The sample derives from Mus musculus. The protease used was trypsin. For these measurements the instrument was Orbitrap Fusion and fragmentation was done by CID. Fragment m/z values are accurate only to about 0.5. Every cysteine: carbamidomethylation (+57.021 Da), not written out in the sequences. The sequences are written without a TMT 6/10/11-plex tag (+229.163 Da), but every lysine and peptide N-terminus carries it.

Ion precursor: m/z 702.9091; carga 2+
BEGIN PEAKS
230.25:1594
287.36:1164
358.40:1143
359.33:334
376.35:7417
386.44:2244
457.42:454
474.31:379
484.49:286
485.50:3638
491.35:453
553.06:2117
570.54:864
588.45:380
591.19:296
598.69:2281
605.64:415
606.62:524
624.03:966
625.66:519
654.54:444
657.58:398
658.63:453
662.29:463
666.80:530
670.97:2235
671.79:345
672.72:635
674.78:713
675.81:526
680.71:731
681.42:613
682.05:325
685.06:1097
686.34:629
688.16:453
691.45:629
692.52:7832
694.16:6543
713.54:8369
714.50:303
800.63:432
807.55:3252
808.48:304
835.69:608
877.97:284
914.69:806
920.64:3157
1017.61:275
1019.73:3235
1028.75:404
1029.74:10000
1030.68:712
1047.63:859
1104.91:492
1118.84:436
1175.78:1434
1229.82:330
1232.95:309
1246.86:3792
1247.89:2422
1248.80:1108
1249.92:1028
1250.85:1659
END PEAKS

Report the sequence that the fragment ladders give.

Since the precursor at m/z 702.9091 has charge 2+, its neutral mass is 1403.804 Da.

The y ions, taken from the C-terminus, build up from water plus a proton (19.018):
y1 376.35: +357.33 = K(+229.16)
y2 491.35: +115.00 = D
y3 605.64: +114.29 = N
y4 692.52: +86.88 = S
y5 807.55: +115.03 = D
y6 920.64: +113.09 = L/I
y7 1019.73: +99.09 = V
y8 1118.84: +99.11 = V
Spacing between the final y ion and MH+: 285.97 = G with the terminal +229.16

Reading from the N-terminal end, the b series starts at a proton (1.007):
b1 287.36: +286.35 = G with the terminal +229.16
b2 386.44: +99.08 = V
b3 485.50: +99.06 = V
b4 598.69: +113.19 = L/I
b5 713.54: +114.85 = D
b6 800.63: +87.09 = S
b7 914.69: +114.06 = N
b8 1029.74: +115.05 = D
The gap from the last b ion to the whole peptide (MH+, less water) is 357.06, which corresponds to K(+229.16)

This spectrum was matched to GVVLDSNDK, which has a computed mass of 1403.803 Da. Note that the steps do not separate L from I.

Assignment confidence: 99%
Annotation: b(1) 287.36, a(2) or y(1)-H2O 358.40, y(1) 376.35, b(2) 386.44, a(3) 457.42, b(3) 485.50, y(2) 491.35, a(4) 570.54, y(3)-NH3 588.45, b(4) 598.69, y(3) 605.64, y(4) 692.52, parent-H2O 2+ 694.16, b(5) 713.54, b(5) isotope 714.50, b(6) 800.63, y(5) 807.55, y(5) isotope 808.48, b(7) 914.69, y(6) 920.64, y(7) 1019.73, b(8) 1029.74, b(8) isotope 1030.68, y(8) 1118.84